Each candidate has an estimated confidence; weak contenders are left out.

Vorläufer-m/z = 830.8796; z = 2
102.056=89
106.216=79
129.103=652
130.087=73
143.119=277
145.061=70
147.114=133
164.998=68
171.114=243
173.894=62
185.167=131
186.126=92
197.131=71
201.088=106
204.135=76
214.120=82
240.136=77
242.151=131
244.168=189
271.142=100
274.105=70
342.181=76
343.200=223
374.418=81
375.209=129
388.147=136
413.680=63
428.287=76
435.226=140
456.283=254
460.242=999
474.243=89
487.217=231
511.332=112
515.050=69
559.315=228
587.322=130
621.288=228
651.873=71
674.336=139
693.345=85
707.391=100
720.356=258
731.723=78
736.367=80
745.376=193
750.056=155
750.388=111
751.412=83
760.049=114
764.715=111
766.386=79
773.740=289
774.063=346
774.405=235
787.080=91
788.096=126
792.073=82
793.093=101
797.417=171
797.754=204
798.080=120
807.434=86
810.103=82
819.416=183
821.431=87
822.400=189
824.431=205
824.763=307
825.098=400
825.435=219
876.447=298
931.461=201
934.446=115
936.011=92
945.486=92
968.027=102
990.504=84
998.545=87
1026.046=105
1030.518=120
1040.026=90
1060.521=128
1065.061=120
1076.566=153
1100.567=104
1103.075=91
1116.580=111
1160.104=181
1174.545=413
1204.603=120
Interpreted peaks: [(147.114, "y1+"), (460.242, "y4+"), (559.315, "y5+"), (674.336, "y6+"), (745.376, "y7+"), (931.461, "y8+"), (1174.545, "y10+"), (145.061, "b2+"), (274.105, "b3+"), (388.147, "b4+"), (487.217, "b5+"), (129.103, "y1-H2O+"), (130.087, "y1-NH3+"), (102.056, "immonium E")]
Best hit: SGENVNEWADVPSEK
Estimated confidence: 0.99
PTMs: none
Chemical formula: C70H105N19O28
Error: +4.2 ppm
Bond coverage: 10 of 14
Taxon: Acididesulfobacillus acetoxydans
Order not fixed by the main ion series: S1-G2, N6-E7, P12-E14

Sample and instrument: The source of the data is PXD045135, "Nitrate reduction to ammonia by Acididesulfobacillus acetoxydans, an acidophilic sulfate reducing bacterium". Source species: Acididesulfobacillus acetoxydans. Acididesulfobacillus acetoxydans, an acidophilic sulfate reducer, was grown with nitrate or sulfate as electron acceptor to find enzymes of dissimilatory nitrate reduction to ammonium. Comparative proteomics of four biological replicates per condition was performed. The sample: strain: DSM 29876; material: cells; medium: anoxic basal medium with glycerol and yeast extract; time: mid-exponential phase; treatment: sulfate as electron acceptor (20 mM sulfate). The digest was prepared with trypsin. Fragmentation: HCD; instrument: Orbitrap Exploris 480.